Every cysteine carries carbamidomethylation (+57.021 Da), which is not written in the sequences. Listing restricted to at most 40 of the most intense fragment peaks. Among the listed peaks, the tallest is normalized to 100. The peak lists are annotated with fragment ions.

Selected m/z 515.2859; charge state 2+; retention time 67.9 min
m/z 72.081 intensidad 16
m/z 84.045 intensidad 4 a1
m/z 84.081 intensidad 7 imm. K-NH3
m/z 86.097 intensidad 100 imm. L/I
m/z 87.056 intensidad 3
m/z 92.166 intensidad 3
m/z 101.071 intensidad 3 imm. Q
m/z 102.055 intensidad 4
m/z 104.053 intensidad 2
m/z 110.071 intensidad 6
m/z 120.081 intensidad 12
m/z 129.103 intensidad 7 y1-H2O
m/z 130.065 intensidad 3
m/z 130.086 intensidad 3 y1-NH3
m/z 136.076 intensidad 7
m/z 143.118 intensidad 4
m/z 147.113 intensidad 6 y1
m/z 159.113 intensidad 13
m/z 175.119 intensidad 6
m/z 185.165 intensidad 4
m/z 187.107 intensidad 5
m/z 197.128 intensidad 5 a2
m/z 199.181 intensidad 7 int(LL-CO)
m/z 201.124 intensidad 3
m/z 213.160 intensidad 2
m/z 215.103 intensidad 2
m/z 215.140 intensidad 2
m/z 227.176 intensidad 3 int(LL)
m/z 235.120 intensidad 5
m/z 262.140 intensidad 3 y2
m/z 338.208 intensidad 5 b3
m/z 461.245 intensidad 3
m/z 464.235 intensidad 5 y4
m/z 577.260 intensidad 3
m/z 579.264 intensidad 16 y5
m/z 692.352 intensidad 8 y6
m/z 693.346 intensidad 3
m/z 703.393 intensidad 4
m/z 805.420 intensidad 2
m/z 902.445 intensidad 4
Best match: [-17.0265]-QLLLDTTDK [90%]
Mods: cyclisation to pyroglutamate on the N-terminus
Calculated mass: 1028.5390 Da
Bond coverage: 5 of 8
Source protein: Spectrin beta chain (Sptbn2, Q68FG2)
Residues: 1901-1909
Neutral mass: 1028.557 Da
Order taken from the database: Q1-L3

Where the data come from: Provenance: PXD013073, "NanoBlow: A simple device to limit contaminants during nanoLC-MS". In terms of species, the sample is from Mus musculus. Experimental condition: material: brain tryptic digest; dose: 100 ng peptide injected. Proteolytic enzyme: trypsin. MS/MS on Q Exactive, fragmentation by HCD.